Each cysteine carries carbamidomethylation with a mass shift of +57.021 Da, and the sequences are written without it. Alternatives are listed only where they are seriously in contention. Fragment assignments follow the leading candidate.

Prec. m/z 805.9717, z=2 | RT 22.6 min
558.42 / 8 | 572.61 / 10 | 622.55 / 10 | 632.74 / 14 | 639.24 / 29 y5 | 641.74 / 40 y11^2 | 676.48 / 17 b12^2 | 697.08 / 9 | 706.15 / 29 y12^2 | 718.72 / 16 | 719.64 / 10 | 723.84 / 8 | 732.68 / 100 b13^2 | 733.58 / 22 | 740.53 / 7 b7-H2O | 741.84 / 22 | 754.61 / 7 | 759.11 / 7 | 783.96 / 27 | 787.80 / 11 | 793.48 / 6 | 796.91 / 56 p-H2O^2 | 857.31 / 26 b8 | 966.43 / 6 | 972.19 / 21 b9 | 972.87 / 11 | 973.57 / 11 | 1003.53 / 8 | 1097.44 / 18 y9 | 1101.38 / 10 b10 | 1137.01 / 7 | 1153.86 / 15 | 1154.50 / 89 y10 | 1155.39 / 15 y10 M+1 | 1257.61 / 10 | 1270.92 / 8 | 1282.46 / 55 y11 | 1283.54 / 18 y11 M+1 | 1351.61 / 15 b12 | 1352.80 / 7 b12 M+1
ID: SLKKGPFVDEHLIK
ID confidence: 0.99
Modified residues: none
Monoisotopic mass: 1609.9192 Da
Intensity explained: 68%
From protein: Small ribosomal subunit protein uS19 (rpsS, A0A2T5IP91)
Position in protein: 4-17
Precursor neutral mass: 1609.929 Da
Stretches of unproven order: S1-L2, P6-V8, H11-L12

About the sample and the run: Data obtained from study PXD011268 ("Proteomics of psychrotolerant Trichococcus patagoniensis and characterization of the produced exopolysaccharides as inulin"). The sample was obtained from Trichococcus patagoniensis. Sample conditions: strain: DSM 18806T; material: cells; treatment: growth at 0 °C; extract: French press lysate, in-gel tryptic digest; fraction: gel slice d. Digestion: trypsin. Instrument: LTQ Orbitrap (fragmentation by CID). Fragment masses are of low resolution, good to about 0.5 m/z.